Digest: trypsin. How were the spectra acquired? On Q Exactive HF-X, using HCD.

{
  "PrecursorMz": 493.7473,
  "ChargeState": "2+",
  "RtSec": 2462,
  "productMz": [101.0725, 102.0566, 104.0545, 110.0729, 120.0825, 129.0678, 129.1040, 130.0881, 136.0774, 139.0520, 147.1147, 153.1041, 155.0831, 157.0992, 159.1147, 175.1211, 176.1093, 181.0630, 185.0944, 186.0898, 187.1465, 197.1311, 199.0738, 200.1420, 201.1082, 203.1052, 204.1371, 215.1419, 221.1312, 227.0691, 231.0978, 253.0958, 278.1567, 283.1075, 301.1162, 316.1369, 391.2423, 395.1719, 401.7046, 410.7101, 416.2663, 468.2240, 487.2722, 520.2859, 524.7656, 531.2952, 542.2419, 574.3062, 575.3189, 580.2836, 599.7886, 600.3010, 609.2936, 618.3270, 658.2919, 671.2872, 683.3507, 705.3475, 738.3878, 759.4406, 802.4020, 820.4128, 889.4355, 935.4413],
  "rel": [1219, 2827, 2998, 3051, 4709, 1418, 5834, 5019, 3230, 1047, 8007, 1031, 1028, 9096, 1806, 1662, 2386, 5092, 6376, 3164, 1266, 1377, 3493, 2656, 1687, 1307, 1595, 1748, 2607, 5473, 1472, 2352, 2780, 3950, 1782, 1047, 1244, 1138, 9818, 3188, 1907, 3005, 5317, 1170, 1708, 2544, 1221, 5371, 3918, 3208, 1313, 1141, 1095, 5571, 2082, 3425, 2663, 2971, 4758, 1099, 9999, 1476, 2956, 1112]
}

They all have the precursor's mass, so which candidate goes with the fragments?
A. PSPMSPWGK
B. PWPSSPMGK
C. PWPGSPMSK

A - PSPMSPWGK. b and y ion matches: 9 for A, 4 for B and 2 for C.

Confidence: firm, 99%
Labelled peaks:
- 104.0545: imm. M
- 129.1040: y_1-H2O
- 130.0881: y_1-NH3
- 147.1147: y_1
- 157.0992: a_2
- 185.0944: b_2
- 204.1371: y_2
- 316.1369: internal SPM
- 401.7046: y_7++
- 487.2722: y_4
- 574.3062: y_5
- 705.3475: y_6
- 802.4020: y_7
- 889.4355: y_8